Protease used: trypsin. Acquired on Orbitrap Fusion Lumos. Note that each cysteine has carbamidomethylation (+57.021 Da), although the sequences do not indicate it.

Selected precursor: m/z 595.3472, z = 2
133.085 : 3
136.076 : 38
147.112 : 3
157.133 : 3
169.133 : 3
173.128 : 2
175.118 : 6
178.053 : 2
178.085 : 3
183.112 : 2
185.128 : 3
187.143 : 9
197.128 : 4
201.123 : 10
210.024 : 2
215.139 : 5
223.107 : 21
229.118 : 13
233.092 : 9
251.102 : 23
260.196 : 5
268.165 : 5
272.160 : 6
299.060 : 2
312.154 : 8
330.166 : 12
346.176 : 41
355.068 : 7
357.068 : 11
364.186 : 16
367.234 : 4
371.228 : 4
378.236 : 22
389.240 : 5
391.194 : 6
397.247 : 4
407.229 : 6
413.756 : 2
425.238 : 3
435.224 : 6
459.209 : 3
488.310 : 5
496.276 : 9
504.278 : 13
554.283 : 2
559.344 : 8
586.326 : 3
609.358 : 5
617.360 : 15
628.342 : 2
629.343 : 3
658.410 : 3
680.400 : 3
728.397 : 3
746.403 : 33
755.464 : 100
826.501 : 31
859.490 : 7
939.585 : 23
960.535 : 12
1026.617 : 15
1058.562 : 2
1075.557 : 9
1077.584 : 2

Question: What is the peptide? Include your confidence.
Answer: {"YSLAPVAVELK": "99%"}

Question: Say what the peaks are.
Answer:
y1: 147.11
y2: 260.20
y3: 389.24
y4: 488.31
y5: 559.34
y6: 658.41
y7: 755.46
y7^2: 378.24
y8: 826.50
y8^2: 413.76
y9: 939.59
y10: 1026.62
b2: 251.10
b3: 364.19
b4: 435.22
y3-H2O: 371.23
b2-H2O: 233.09
b3-H2O: 346.18
a2: 223.11
a4: 407.23
int. LA-CO: 157.13
int. PV-CO: 169.13
int. SL-CO: 173.13
int. SL-H2O: 183.11
int. LA: 185.13
int. PV: 197.13
int. SL: 201.12
int. VE: 229.12
int. APV: 268.17
int. SLA: 272.16
int. PVAV: 367.23
int. PVAVE: 496.28
int. PVAVEL: 609.36
imm Y: 136.08

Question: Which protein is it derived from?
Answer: Phosphoglycerate kinase 2 (PGK2, P07205), residues 76 to 86.